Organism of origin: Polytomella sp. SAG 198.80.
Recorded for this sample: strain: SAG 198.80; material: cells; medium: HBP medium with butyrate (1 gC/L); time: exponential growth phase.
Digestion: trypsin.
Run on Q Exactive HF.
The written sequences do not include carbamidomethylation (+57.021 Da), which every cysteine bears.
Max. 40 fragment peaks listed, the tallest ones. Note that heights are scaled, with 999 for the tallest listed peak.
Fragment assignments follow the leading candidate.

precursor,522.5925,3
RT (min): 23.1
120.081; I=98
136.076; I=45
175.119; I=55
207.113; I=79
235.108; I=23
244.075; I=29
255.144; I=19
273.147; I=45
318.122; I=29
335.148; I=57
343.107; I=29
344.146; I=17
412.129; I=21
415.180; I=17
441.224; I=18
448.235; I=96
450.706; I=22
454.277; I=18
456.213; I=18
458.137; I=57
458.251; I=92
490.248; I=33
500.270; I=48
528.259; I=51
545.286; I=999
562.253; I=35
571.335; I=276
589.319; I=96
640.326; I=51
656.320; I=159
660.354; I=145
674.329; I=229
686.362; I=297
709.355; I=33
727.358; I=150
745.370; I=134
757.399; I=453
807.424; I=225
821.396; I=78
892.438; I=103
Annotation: {"175.119": "y(1)", "335.148": "y(2)", "448.235": "y(3)", "545.286": "y(4)", "273.147": "y(4)^2", "674.329": "y(5)", "821.396": "y(6)", "500.270": "b(4)", "745.370": "b(7)", "892.438": "b(8)", "318.122": "y(2)-NH3", "528.259": "y(4)-NH3", "656.320": "y(5)-H2O", "640.326": "b(6)-H2O", "727.358": "b(7)-H2O", "207.113": "SF-CO internal", "235.108": "SF internal", "120.081": "Imm-F"}
Best candidate: KEELASSFEPLCR (confidence 0.99)
Monoisotopic mass: 1564.7555 Da
Error: +0.1 ppm
Bonds covered: 7 of 12
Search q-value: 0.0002
Source protein: Histidine kinase/HSP90-like ATPase domain-containing protein (PPAR00522_LOCUS4329, A0A7S0YC02)
Observed mass: 1564.756 Da
Residues the ladder does not order: K1-L4, A5-S7